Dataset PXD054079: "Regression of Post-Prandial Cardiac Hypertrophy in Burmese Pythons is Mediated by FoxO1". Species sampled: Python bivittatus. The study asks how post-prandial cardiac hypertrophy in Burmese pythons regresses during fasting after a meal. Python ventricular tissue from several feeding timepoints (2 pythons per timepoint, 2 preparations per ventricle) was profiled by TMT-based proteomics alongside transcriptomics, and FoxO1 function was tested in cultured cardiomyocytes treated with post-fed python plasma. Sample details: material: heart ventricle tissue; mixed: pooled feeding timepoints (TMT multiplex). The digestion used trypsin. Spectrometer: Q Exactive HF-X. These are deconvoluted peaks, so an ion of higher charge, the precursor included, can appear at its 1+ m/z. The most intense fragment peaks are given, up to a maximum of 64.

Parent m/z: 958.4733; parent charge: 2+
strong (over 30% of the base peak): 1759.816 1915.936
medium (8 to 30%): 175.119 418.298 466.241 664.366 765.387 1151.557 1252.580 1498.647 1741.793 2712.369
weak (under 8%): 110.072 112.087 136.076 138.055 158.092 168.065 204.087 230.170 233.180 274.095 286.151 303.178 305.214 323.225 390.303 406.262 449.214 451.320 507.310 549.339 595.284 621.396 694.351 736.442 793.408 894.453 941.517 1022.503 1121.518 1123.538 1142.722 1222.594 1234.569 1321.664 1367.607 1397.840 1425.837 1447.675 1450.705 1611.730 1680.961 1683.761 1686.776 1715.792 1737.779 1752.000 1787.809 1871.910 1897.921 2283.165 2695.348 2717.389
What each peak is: y1 +R at 175.119 | y2 +Q at 303.178 | y3 +Y at 466.241 | y4 +E at 595.284 | y5 +V at 694.351 | y6 +A at 765.387 | y9 +TQE at 1123.538 | y10 +E at 1252.580 | y11 +D at 1367.607 | y12 +M at 1498.647 | b1 +[TMTpro]-I at 418.298 | b2 +M at 549.339 | b3 +D at 664.366 | b4 +E at 793.408 | b5 +T at 894.453 | b7 +QE at 1151.557 | b8 +A at 1222.594 | b9 +V at 1321.664 | b10 +E at 1450.705 | y1-NH3 at 158.092 | y2-NH3 at 286.151 | y3-NH3 at 449.214 | y10-H2O at 1234.569 | a1 at 390.303 | prec at 1915.936 | imm(R-NH3) at 112.087 | imm(Y) at 136.076 | intact tag at 305.214
Best hit: [TMTpro]-IMDETQEAVEYQR - very strong, 99%
Modified residues: a TMTpro tag on the N-terminus; Error: +0.1 ppm; Intensity explained: 57%; Bond coverage: 11 of 12; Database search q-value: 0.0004; Protein match: Charged multivesicular body protein 6 (CHMP6, A0A9F3W1R6); Organism: Python bivittatus; Observed mass: 1914.932 Da; Residues the ladder does not order: Q6-E7